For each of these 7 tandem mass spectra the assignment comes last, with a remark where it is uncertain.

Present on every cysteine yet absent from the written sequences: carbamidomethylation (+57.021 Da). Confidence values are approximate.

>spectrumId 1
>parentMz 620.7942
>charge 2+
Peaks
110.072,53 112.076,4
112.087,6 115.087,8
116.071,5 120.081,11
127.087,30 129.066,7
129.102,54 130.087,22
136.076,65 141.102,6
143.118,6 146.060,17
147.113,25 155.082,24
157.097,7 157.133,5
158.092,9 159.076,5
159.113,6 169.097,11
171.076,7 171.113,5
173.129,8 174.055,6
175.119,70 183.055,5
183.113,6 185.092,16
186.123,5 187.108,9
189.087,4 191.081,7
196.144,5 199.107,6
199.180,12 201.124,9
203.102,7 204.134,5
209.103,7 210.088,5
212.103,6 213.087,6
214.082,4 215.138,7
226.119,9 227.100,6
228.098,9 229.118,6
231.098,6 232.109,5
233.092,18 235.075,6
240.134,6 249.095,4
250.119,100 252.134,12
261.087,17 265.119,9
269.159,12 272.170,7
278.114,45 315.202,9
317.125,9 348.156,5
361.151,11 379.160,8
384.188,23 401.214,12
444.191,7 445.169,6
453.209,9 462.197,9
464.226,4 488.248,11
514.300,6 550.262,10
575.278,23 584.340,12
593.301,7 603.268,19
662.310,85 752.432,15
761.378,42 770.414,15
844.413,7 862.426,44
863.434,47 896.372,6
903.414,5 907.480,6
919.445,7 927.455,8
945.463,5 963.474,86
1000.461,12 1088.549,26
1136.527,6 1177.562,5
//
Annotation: 175.119 (y1 +R), 401.214 (y3 +PE), 488.248 (y4 +S), 575.278 (y5 +S), 662.310 (y6 +S), 761.378 (y7 +V), 862.426 (y8 +T), 963.474 (y9 +T), 278.114 (b2 +NY), 379.160 (b3 +T), 158.092 (y1-NH3), 384.188 (y3-NH3), 844.413 (y8-H2O), 945.463 (y9-H2O), 261.087 (b2-NH3), 361.151 (b3-H2O), 462.197 (b4-H2O), 250.119 (a2), 157.097 (internal SP-CO), 159.113 (internal VS-CO), 169.097 (internal VS-H2O), 173.129 (internal TV-CO), 183.113 (internal TV-H2O), 185.092 (internal SP), 187.108 (internal VS), 199.107 (internal PE-CO), 201.124 (internal TV), 203.102 (internal TT), 227.100 (internal PE), 265.119 (internal YT), 112.087 (R-NH3 immonium), 136.076 (Y immonium), 863.434 (y8 isotope)
Top hit: NYTTVSSSPER
Match confidence: 99%

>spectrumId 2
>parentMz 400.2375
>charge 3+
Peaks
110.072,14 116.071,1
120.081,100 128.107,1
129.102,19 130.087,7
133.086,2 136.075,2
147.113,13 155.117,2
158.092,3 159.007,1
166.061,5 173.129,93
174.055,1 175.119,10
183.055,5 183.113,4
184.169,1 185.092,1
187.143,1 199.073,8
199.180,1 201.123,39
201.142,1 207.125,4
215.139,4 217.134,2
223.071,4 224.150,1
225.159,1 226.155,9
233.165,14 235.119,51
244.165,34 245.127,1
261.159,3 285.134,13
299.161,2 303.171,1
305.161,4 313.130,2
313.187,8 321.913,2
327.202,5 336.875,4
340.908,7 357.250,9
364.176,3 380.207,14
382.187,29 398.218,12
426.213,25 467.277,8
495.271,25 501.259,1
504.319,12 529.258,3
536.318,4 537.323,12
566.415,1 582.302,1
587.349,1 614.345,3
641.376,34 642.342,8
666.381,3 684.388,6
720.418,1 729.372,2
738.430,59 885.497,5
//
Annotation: 147.113 (y1 +K), 244.165 (y2 +P), 357.250 (y3 +L), 504.319 (y4 +F), 641.376 (y5 +H), 738.430 (y6 +P), 885.497 (y7 +F), 201.123 (b2 +IS), 129.102 (y1-H2O), 130.087 (y1-NH3), 226.155 (y2-H2O), 183.113 (b2-H2O), 173.129 (a2), 207.125 (internal PH-CO), 217.134 (internal FP-CO), 233.165 (internal LF-CO), 235.119 (internal PH), 245.127 (internal FP), 261.159 (internal LF), 285.134 (internal HF), 382.187 (internal FPH), 398.218 (internal HFL), 495.271 (internal LFPH), 529.258 (internal FPHF), 110.072 (H immonium), 120.081 (F immonium)
Top hit: ISLFPHFLPK
Match confidence: 99%

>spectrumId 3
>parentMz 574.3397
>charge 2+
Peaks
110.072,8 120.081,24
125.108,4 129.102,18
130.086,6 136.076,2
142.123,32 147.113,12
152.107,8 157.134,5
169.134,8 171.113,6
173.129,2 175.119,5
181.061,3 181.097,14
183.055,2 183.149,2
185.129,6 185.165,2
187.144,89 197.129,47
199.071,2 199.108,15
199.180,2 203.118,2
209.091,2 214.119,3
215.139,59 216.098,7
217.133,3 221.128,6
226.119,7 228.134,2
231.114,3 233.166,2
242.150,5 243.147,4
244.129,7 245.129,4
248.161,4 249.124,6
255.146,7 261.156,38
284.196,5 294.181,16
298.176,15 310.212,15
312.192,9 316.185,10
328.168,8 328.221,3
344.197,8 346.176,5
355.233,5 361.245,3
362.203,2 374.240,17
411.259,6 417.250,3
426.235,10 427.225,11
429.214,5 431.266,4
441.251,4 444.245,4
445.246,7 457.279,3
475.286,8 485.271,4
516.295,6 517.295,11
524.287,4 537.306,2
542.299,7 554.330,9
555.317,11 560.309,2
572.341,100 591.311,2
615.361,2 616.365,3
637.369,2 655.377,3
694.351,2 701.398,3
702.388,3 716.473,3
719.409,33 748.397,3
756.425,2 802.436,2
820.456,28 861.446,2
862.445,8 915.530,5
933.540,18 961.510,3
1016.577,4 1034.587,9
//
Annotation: 147.113 (y1 +K), 261.156 (y2 +N), 374.240 (y3 +I), 475.286 (y4 +T), 572.341 (y5 +P), 719.409 (y6 +F), 820.456 (y7 +T), 933.540 (y8 +L), 1034.587 (y9 +T), 215.139 (b2 +IT), 328.221 (b3 +L), 129.102 (y1-H2O), 130.086 (y1-NH3), 243.147 (y2-H2O), 244.129 (y2-NH3), 457.279 (y4-H2O), 554.330 (y5-H2O), 555.317 (y5-NH3), 701.398 (y6-H2O), 702.388 (y6-NH3), 915.530 (y8-H2O), 1016.577 (y9-H2O), 197.129 (b2-H2O), 310.212 (b3-H2O), 411.259 (b4-H2O), 655.377 (b6-H2O), 756.425 (b7-H2O), 187.144 (a2), 171.113 (internal PT-CO), 181.097 (internal PT-H2O), 199.108 (internal PT), 217.133 (internal FP-CO), 221.128 (internal TF-CO), 228.134 (internal IN), 231.114 (internal TF-H2O), 245.129 (internal FP), 249.124 (internal TF), 294.181 (internal PTI-H2O), 298.176 (internal TLT-H2O), 312.192 (internal PTI), 316.185 (internal TLT), 328.168 (internal TFP-H2O), 346.176 (internal TFP), 426.235 (internal PTIN), 120.081 (F immonium)
Top hit: ITLTFPTINK
Match confidence: 99%

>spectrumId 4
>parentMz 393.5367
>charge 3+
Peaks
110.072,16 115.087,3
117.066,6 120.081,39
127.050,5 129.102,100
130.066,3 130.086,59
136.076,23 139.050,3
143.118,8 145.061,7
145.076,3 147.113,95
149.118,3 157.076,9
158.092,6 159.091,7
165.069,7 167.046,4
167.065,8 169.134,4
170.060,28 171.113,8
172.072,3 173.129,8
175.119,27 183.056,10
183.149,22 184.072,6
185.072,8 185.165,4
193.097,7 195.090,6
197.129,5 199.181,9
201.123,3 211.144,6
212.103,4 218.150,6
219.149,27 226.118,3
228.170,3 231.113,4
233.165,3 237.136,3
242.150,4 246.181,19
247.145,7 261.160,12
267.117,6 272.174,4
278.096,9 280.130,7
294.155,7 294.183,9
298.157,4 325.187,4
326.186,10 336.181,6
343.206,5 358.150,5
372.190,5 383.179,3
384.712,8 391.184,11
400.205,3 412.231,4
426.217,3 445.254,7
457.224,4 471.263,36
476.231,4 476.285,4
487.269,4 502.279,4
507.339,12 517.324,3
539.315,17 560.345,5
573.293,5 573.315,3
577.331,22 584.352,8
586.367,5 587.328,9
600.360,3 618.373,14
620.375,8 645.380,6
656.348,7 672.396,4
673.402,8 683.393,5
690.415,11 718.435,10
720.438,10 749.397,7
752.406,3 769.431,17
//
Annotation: 147.113 (y1 +K), 294.183 (y2 +F), 197.129 (y3++ +V), 587.328 (y5 +GH), 171.113 (b2 +IG), 129.102 (y1-H2O), 130.086 (y1-NH3), 143.118 (a2), 294.155 (internal GHV), 358.150 (internal YGH), 110.072 (H immonium), 120.081 (F immonium), 136.076 (Y immonium)
Top hit: IGSGNYGHVFK
Match confidence: 90%

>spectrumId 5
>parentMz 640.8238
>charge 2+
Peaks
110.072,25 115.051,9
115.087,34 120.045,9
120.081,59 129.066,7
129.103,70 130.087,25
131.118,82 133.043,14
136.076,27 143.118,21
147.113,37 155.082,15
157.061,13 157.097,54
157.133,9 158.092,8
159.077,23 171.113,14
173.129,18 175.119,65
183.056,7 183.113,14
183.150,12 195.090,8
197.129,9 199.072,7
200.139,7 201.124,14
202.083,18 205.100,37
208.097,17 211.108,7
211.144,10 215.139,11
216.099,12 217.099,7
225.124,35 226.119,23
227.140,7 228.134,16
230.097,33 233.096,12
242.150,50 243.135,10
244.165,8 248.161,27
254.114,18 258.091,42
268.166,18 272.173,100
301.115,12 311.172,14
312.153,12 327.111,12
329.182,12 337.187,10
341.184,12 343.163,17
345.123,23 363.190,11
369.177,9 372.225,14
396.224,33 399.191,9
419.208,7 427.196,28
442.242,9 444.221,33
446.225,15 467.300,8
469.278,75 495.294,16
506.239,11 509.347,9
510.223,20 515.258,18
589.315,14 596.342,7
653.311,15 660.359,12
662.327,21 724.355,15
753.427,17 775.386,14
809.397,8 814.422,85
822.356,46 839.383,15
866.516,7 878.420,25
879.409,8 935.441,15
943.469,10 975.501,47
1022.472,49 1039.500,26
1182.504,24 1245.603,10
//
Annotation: 147.113 (y1 +K), 248.161 (y2 +T), 363.190 (y3 +D), 510.223 (y4 +M[Oxidation]), 724.355 (y6 +TL), 839.383 (y7 +D), 1039.500 (y9 +SL), 242.150 (b2 +LQ), 329.182 (b3 +S), 129.103 (y1-H2O), 130.087 (y1-NH3), 446.225 (y4-CH4SO), 660.359 (y6-CH4SO), 775.386 (y7-CH4SO), 822.356 (y7-NH3), 935.441 (y8-NH3), 975.501 (y9-CH4SO), 1022.472 (y9-NH3), 225.124 (b2-NH3), 311.172 (b3-H2O)
Top hit: LQSLDTLM[Oxidation]DTK
Match confidence: 99%

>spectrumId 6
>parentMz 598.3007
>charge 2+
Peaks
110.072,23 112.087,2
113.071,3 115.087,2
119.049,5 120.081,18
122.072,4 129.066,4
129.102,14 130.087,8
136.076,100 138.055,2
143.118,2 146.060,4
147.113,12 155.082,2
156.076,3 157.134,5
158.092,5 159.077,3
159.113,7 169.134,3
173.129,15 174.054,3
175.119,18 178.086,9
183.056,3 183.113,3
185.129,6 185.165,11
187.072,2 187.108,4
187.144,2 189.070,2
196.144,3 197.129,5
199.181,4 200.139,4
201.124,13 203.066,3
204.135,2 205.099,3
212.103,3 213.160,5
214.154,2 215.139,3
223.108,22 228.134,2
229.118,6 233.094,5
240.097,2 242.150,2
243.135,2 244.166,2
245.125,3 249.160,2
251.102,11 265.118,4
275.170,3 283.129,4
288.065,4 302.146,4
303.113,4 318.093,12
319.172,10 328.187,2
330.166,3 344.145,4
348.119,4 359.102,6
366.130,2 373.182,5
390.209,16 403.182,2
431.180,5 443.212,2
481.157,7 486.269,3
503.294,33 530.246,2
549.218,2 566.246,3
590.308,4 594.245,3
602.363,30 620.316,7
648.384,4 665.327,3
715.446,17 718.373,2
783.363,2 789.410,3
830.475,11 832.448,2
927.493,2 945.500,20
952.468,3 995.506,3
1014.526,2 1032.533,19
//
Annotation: 175.119 (y1 +R), 319.172 (y3 +GS), 390.209 (y4 +A), 503.294 (y5 +I), 602.363 (y6 +V), 715.446 (y7 +L), 830.475 (y8 +D), 945.500 (y9 +D), 1032.533 (y10 +S), 251.102 (b2 +YS), 366.130 (b3 +D), 481.157 (b4 +D), 594.245 (b5 +L), 158.092 (y1-NH3), 245.125 (y2-NH3), 302.146 (y3-NH3), 373.182 (y4-NH3), 486.269 (y5-NH3), 927.493 (y9-H2O), 1014.526 (y10-H2O), 233.094 (b2-H2O), 348.119 (b3-H2O), 223.108 (a2), 566.246 (a5), 129.066 (internal AG), 157.134 (internal IA-CO), 185.129 (internal IA), 185.165 (internal LV-CO), 201.124 (internal DL-CO), 203.066 (internal SD), 213.160 (internal LV), 229.118 (internal DL), 242.150 (internal IAG), 318.093 (internal SDD), 328.187 (internal DLV), 344.145 (internal DDL), 431.180 (internal SDDL), 443.212 (internal DDLV), 112.087 (R-NH3 immonium), 136.076 (Y immonium)
Top hit: YSDDLVIAGSR
Match confidence: 99%

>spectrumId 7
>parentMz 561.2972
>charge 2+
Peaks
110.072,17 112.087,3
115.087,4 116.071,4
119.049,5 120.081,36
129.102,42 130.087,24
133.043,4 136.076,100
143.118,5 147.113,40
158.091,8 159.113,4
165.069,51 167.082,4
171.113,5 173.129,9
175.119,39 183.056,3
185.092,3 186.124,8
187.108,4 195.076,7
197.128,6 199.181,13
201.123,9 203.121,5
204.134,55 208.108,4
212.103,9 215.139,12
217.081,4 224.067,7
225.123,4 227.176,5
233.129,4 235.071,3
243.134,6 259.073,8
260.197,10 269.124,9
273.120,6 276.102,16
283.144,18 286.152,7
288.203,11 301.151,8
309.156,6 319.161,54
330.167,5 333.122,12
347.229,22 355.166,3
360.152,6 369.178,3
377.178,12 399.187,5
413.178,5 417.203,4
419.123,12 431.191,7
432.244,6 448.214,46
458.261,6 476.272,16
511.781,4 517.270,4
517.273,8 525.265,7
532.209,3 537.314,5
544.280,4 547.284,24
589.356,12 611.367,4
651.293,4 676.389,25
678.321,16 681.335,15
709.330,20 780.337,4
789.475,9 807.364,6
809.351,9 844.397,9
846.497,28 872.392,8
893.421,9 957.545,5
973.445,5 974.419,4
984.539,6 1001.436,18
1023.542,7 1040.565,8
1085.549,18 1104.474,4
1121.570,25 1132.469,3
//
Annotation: 147.113 (y1 +K), 260.197 (y2 +L), 347.229 (y3 +S), 476.272 (y4 +E), 589.356 (y5 +I), 676.389 (y6 +S), 789.475 (y7 +L), 846.497 (y8 +G), 276.102 (b2 +M[Oxidation]Q), 333.122 (b3 +G), 129.102 (y1-H2O), 130.087 (y1-NH3), 458.261 (y4-H2O), 212.103 (b2-CH4SO), 259.073 (b2-NH3), 269.124 (b3-CH4SO)
Top hit: M[Oxidation]QGLSIESLK
Match confidence: 50%
Close rivals: M[Oxidation]QGLSLESLK (50%)
Leucine and isoleucine cannot be told apart here.

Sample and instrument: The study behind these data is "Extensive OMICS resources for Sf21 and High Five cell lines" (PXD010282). Species in the dataset: Spodoptera frugiperda and Trichoplusia ni. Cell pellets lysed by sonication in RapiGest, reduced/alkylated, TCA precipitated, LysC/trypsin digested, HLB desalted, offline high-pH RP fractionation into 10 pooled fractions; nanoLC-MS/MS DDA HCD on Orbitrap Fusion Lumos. Enzyme: trypsin. Processing: isotope clusters collapsed and converted to charge 1; other peaks left as measured.